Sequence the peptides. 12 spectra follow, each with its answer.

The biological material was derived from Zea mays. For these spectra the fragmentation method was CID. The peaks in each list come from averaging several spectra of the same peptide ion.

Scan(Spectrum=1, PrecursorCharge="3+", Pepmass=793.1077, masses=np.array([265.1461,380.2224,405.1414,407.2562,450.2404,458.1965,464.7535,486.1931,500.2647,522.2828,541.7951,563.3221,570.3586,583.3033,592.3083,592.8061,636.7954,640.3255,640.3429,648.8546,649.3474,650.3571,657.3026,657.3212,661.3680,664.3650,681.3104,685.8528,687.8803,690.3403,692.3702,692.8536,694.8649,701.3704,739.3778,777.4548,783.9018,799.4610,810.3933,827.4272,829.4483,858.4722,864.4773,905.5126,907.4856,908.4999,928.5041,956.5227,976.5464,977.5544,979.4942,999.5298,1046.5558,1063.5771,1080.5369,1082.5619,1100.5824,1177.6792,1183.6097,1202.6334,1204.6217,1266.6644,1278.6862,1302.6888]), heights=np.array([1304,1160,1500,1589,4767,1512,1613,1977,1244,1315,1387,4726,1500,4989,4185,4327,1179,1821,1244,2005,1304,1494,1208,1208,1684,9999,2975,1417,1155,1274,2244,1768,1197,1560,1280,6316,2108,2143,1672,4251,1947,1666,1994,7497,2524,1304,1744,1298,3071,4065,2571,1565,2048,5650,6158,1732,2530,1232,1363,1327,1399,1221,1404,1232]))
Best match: KVQTLQTEATTLSAQLTLFQR
Reliability: firm
Chemical formula: C104H177N29O34
Share of listed intensity explained: 52%
Order taken from the database: K1-L5, Q6-T7, T11-L12, F19-R21
Identified fragments: y6-H2O^2 = 380.2224, y3 = 450.2404, b8^2 = 464.7535, b9^2 = 500.2647, b10-H2O^2 = 541.7951, y4 = 563.3221, b5 = 570.3586, b11-H2O^2 = 592.3083, b11-NH3^2 = 592.8061, b12-H2O^2 = 648.8546, b12-NH3^2 = 649.3474, y5 = 664.3650, b13-H2O^2 = 692.3702, b13-NH3^2 = 692.8536, b13^2 = 701.3704, y6 = 777.4548, b7 = 799.4610, y7 = 905.5126, b8 = 928.5041, y8 = 976.5464, b9 = 999.5298, y9-NH3 = 1046.5558, y9 = 1063.5771, b10-H2O = 1082.5619, b10 = 1100.5824, b11-H2O = 1183.6097

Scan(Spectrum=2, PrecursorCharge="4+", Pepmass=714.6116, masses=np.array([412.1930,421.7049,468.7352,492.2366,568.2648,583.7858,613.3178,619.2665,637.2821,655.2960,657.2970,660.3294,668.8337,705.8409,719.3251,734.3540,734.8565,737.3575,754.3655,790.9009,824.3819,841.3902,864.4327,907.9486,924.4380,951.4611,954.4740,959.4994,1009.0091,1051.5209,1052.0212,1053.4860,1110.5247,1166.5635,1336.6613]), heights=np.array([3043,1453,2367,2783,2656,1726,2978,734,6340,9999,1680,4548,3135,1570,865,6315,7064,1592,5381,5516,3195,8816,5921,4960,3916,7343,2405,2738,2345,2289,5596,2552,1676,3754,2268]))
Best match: HLTTDSVSLSSFIMGILESSHHESLK
Reliability: firm
Chemical formula: C124H199N33O42S
Share of listed intensity explained: 86%
Order taken from the database: H1-D5, G15-I16, S19-H21, H22-K26
Identified fragments: b8-H2O^2 = 412.1930, b9-H2O^2 = 468.7352, b5 = 568.2648, y10^2 = 583.7858, y5 = 613.3178, b6-H2O = 637.2821, b6 = 655.2960, y12-NH3^2 = 660.3294, y12^2 = 668.8337, y13^2 = 734.3540, y13^2 iso1 = 734.8565, b7 = 754.3655, y14^2 = 790.9009, b8 = 841.3902, y15^2 = 864.4327, y16^2 = 907.9486, y8 = 924.4380, y17^2 = 951.4611, b9 = 954.4740, y19^2 = 1051.5209, y19^2 iso1 = 1052.0212, y9 = 1053.4860, b11-H2O = 1110.5247, y10 = 1166.5635, y12 = 1336.6613

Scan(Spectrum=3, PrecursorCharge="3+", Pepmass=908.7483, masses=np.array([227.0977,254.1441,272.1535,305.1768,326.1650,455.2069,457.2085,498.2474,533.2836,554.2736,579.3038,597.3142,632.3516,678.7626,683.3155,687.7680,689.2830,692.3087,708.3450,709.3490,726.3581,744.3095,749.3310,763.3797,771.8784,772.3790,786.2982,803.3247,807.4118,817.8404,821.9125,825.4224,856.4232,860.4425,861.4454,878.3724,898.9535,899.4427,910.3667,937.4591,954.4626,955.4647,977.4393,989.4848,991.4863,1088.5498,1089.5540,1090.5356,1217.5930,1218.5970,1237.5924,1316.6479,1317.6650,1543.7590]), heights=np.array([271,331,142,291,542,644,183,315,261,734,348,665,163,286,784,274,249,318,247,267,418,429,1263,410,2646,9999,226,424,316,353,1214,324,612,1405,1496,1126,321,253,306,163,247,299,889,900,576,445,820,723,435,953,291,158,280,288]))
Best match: LADC[+57.0215]ASANPEESEIFIVEGDSAGGSAK
Reliability: good
Chemical formula: C113H178N30O46S
Share of listed intensity explained: 14%
Order taken from the database: L1-A7, P9-I14, F15-I16, D20-G24, S25-K27
Identified fragments: a3 = 272.1535, y3 = 305.1768, b7 = 689.2830, y8 = 692.3087, y9 = 749.3310, b8-NH3 = 786.2982, b8 = 803.3247, y10 = 878.3724, y11 = 977.4393, y13 = 1237.5924

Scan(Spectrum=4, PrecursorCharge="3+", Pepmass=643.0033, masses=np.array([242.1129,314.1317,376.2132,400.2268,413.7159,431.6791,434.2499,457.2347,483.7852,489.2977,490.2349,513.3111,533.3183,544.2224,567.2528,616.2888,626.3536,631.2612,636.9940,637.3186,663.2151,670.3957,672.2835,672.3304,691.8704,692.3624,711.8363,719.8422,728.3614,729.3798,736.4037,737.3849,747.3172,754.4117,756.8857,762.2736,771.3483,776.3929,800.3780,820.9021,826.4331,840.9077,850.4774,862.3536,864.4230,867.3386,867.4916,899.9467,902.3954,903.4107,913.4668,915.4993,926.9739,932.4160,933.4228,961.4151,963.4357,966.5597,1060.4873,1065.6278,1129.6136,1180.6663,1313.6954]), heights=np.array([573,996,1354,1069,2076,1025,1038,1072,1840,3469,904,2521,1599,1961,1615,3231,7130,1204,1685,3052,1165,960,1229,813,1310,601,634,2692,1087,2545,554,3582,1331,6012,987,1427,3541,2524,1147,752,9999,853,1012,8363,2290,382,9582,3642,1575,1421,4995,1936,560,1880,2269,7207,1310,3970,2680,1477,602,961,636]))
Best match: KASEEAMDVVIQHLQTK
Reliability: firm
Chemical formula: C82H139N23O28S
Share of listed intensity explained: 61%
Order taken from the database: Q15-K17
Identified fragments: y3 = 376.2132, b8^2 = 431.6791, y7^2 = 434.2499, y8^2 = 483.7852, y4 = 489.2977, y9^2 = 533.3183, b6 = 616.2888, y5 = 626.3536, precursor-H2O^3 = 636.9940, precursor-NH3^3 = 637.3186, y12^2 = 691.8704, y12^2 iso1 = 692.3624, b13^2 = 719.8422, y6-H2O = 736.4037, y6-NH3 = 737.3849, b7 = 747.3172, y6 = 754.4117, b14^2 = 776.3929, y14^2 = 820.9021, y7-NH3 = 850.4774, b8 = 862.3536, y15^2 = 864.4230, y7 = 867.4916, y16^2 = 899.9467, a9 = 933.4228, b9 = 961.4151, y8 = 966.5597, b10 = 1060.4873, y9 = 1065.6278, y10 = 1180.6663

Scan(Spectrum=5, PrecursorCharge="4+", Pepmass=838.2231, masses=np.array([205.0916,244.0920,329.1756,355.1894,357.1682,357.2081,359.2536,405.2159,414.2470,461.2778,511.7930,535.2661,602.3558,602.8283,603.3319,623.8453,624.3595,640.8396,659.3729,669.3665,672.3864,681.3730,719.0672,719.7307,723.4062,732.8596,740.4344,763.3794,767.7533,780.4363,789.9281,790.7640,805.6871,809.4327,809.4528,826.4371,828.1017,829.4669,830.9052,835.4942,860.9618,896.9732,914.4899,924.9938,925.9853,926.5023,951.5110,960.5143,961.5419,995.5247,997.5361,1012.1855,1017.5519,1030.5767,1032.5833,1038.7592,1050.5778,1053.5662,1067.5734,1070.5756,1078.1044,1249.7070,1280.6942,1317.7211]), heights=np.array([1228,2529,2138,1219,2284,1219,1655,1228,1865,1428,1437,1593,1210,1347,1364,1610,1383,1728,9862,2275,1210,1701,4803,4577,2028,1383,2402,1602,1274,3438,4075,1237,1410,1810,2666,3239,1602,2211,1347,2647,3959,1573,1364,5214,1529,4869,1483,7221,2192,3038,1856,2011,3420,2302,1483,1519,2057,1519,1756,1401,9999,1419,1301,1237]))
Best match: IELPLHFLSPVAIAGAAAGIAGTLAC[+57.0215]HPLEVIK
Reliability: good
Chemical formula: C155H253N39O41S
Share of listed intensity explained: 35%
Order taken from the database: I1-S9, P10-V11, G15-A16, G19-A21, T23-A25, H27-E30, V31-K33
Identified fragments: internal SPVA = 355.1894, y3 = 359.2536, internal LPLH = 461.2778, b11^2 = 623.8453, y11^2 = 640.8396, b12^2 = 659.3729, y12^2 = 669.3665, y15^2 = 789.9281, y7 = 835.4942, y17^2 = 860.9618, y19^2 = 924.9938, y20-H2O^2 = 951.5110, y20^2 = 960.5143, y8 = 995.5247, b9-H2O = 1032.5833, b9 = 1050.5778, y11 = 1280.6942, b12 = 1317.7211

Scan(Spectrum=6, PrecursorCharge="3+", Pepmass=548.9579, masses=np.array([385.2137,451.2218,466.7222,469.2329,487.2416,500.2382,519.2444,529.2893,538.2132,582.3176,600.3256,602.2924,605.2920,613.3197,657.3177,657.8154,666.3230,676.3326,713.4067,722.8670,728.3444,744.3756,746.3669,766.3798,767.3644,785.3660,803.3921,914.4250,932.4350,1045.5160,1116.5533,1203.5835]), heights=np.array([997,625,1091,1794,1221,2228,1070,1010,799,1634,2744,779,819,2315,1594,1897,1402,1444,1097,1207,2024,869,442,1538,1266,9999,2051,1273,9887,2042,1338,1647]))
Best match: ISLQSAIFGDIDHTK
Reliability: firm
Chemical formula: C73H117N19O24
Share of listed intensity explained: 80%
Order taken from the database: H13-K15
Identified fragments: y3 = 385.2137, y8^2 = 466.7222, y4 = 500.2382, b5 = 529.2893, b6-H2O = 582.3176, b6 = 600.3256, y11^2 = 602.2924, y5 = 613.3197, y12-H2O^2 = 657.3177, y12-NH3^2 = 657.8154, y12^2 = 666.3230, b7 = 713.4067, y13^2 = 722.8670, y6 = 728.3444, y14^2 = 766.3798, y7 = 785.3660, y8-H2O = 914.4250, y8 = 932.4350, y9 = 1045.5160, y10 = 1116.5533, y11 = 1203.5835

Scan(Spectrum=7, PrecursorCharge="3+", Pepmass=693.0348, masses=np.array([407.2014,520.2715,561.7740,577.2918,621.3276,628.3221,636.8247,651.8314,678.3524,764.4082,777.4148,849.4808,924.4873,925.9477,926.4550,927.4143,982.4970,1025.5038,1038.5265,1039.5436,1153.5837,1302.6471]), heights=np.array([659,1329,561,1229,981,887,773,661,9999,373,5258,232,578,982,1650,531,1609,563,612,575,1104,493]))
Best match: ILGENHVLYNFVGTLTMR
Reliability: firm
Chemical formula: C94H149N25O26S
Share of listed intensity explained: 84%
Order taken from the database: G3-Y9, T16-R18
Identified fragments: y3 = 407.2014, y4 = 520.2715, b10^2 = 577.2918, y5 = 621.3276, y6 = 678.3524, y7 = 777.4148, y8 = 924.4873, y16^2 = 925.9477, y16^2 iso1 = 926.4550, y17^2 = 982.4970, y9 = 1038.5265, b9 = 1039.5436, b10 = 1153.5837

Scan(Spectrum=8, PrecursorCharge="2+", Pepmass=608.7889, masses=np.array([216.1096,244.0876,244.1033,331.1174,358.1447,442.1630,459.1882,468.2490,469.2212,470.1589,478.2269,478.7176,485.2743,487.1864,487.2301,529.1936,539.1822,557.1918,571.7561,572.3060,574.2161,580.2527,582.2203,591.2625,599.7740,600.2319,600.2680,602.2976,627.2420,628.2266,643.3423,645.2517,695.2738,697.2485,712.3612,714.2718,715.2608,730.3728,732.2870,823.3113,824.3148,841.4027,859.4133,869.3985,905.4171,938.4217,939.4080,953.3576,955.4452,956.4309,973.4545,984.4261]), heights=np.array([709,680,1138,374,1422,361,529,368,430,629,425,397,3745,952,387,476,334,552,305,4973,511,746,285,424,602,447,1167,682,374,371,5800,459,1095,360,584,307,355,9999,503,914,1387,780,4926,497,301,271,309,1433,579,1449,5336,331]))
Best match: GWNESASPNVR
Reliability: firm
Chemical formula: C51H77N17O18
Share of listed intensity explained: 82%
Order taken from the database: G1-W2, P8-R11
Identified fragments: a2 = 216.1096, internal NE = 244.0876, b2 = 244.1033, internal NES = 331.1174, b3 = 358.1447, a4 = 459.1882, y4-NH3 = 468.2490, b4-NH3 = 470.1589, y9-H2O^2 = 478.2269, y9-NH3^2 = 478.7176, y4 = 485.2743, b4 = 487.1864, y9^2 = 487.2301, b5-NH3 = 557.1918, y10-NH3^2 = 571.7561, y5 = 572.3060, b5 = 574.2161, precursor-H2O^2 = 599.7740, precursor-NH3^2 = 600.2680, b6-H2O = 627.2420, b6-NH3 = 628.2266, y6 = 643.3423, b6 = 645.2517, y7-H2O = 712.3612, b7-H2O = 714.2718, b7-NH3 = 715.2608, y7 = 730.3728, b7 = 732.2870, y8-H2O = 841.4027, y8 = 859.4133, y9-H2O = 955.4452, y9-NH3 = 956.4309, y9 = 973.4545

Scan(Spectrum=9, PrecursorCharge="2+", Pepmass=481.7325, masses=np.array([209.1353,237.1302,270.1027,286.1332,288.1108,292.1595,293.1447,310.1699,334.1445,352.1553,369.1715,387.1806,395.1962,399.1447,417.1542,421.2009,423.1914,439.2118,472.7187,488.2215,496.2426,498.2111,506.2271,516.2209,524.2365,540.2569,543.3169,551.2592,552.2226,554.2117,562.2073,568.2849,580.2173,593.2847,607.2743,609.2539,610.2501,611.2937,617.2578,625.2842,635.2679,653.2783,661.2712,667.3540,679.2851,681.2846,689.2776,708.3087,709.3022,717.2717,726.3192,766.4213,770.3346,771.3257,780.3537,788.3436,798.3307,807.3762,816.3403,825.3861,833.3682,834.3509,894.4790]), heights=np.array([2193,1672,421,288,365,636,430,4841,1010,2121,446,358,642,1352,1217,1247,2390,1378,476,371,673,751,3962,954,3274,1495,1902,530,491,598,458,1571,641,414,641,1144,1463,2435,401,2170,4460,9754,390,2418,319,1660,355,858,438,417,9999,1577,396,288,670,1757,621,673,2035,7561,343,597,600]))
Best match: HVDATEYK
Reliability: firm
Chemical formula: C42H63N11O15
Share of listed intensity explained: 76%
Order taken from the database: none
Identified fragments: a2 = 209.1353, b2 = 237.1302, internal DAT-H2O = 270.1027, internal VDA = 286.1332, internal DAT = 288.1108, y2-H2O = 292.1595, y2-NH3 = 293.1447, y2 = 310.1699, b3-H2O = 334.1445, b3 = 352.1553, internal VDAT = 387.1806, a4 = 395.1962, internal DATE = 417.1542, y3-H2O = 421.2009, b4 = 423.1914, y3 = 439.2118, precursor-H2O^2 = 472.7187, a5 = 496.2426, b5-H2O = 506.2271, b5 = 524.2365, y4 = 540.2569, y5-H2O = 593.2847, y5 = 611.2937, a6 = 625.2842, b6-H2O = 635.2679, b6 = 653.2783, y6-H2O = 708.3087, y6-H2O iso1 = 709.3022, y6 = 726.3192, a7 = 788.3436, b7-H2O = 798.3307, y7-H2O = 807.3762, b7 = 816.3403, y7 = 825.3861

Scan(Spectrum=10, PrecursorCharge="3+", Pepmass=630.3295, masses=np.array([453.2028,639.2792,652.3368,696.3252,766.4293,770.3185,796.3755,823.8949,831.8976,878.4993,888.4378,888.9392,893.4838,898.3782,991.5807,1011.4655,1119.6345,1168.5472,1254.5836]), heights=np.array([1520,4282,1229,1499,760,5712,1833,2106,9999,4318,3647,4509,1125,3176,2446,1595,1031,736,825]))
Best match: ILASLHSGVIQMWDYR
Reliability: firm
Chemical formula: C86H133N23O23S
Share of listed intensity explained: 89%
Order taken from the database: S4-L5, S7-V9, D14-R16
Identified fragments: y3 = 453.2028, y4 = 639.2792, y11^2 = 696.3252, y5 = 770.3185, y13^2 = 796.3755, y14^2 = 831.8976, b9 = 878.4993, y15^2 = 888.4378, y15^2 iso1 = 888.9392, y6 = 898.3782, b10 = 991.5807, y7 = 1011.4655, b11 = 1119.6345, y10 = 1254.5836

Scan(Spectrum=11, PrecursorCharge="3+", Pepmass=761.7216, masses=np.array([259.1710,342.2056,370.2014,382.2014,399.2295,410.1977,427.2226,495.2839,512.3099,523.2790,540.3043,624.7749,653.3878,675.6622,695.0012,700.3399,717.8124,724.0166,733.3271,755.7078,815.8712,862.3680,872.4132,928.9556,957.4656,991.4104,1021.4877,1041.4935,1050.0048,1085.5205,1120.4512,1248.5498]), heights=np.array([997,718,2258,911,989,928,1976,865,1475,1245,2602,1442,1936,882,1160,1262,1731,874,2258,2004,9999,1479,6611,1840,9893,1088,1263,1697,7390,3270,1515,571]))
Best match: LAGQGILPVWKEEEGEEEAAK
Reliability: firm
Chemical formula: C101H159N25O35
Share of listed intensity explained: 94%
Order taken from the database: P8-V9, G15-K21
Identified fragments: a4 = 342.2056, b4 = 370.2014, a5 = 399.2295, b5-NH3 = 410.1977, b5 = 427.2226, a6 = 512.3099, b6-NH3 = 523.2790, b6 = 540.3043, y11^2 = 624.7749, b7 = 653.3878, y19^3 = 700.3399, y12^2 = 717.8124, y20^3 = 724.0166, y7 = 733.3271, precursor-H2O^3 = 755.7078, y14^2 = 815.8712, y8 = 862.3680, y15^2 = 872.4132, y16^2 = 928.9556, y17^2 = 957.4656, y9 = 991.4104, y18^2 = 1021.4877, y19-NH3^2 = 1041.4935, y19^2 = 1050.0048, y20^2 = 1085.5205, y10 = 1120.4512, y11 = 1248.5498

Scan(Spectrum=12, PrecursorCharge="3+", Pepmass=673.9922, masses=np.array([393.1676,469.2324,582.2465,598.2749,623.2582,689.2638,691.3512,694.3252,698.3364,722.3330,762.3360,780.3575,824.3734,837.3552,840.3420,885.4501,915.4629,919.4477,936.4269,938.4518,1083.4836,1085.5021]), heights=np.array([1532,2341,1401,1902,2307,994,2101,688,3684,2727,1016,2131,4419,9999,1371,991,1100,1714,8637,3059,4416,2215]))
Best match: GYYIEPTIFVDVTEDMK
Reliability: good
Chemical formula: C93H138N18O30S
Share of listed intensity explained: 61%
Order taken from the database: G1-I4, E5-T7, T13-E14, D15-K17
Identified fragments: y3 = 393.1676, y5 = 623.2582, y6 = 722.3330, y13^2 = 762.3360, b7 = 824.3734, y7 = 837.3552, b8-H2O = 919.4477, y8 = 936.4269, y9 = 1083.4836